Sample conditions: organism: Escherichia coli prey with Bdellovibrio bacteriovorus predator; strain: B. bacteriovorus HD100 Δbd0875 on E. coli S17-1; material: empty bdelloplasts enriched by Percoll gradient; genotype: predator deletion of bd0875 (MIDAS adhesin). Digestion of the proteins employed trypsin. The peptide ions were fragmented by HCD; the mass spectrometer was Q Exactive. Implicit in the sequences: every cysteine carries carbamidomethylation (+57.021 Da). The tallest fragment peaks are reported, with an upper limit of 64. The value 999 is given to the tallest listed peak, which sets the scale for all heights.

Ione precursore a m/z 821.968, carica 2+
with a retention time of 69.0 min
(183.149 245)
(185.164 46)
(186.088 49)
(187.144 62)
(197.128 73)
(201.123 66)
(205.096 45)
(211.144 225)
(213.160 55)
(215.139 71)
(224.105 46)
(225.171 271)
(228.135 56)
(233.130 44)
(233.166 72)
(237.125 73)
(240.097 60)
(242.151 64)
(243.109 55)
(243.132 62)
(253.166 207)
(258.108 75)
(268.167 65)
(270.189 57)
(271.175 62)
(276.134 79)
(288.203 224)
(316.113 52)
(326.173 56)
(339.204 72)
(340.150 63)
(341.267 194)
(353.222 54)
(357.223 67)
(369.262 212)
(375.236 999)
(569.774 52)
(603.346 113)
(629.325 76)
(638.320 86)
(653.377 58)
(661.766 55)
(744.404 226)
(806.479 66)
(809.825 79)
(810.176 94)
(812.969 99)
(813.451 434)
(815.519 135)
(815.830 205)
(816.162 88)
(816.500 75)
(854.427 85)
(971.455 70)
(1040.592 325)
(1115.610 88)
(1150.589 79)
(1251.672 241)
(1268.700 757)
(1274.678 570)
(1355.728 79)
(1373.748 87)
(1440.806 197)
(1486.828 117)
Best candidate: RLVPLQGFELDSLR [highly likely]
Modified residues: none
Cleavages seen: 6 of 13
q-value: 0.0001
Order not fixed by the main ion series: P4-E9, L10-D11, L13-R14
Annotated peaks:
375.236  y3
1268.700  b11
1274.678  y11
813.451  parent-17(2+)
1040.592  b9
183.149  int PL-28
1251.672  b11-17
211.144  int PL
288.203  y2
369.262  b3
253.166  b2-17
341.267  a3
1486.828  y13
603.346  y5
812.969  parent-18(2+)
1373.748  y12
1355.728  b12
629.325  y11-17(2+)
197.128  int VP
339.204  int PLQ
215.139  int EL-28
357.223  y3-18
201.123  int SL
242.151  int LQ
243.132  int EL
271.175  y2-17
213.160  int LV
186.088  int QG
185.164  int LV-28
205.096  int GF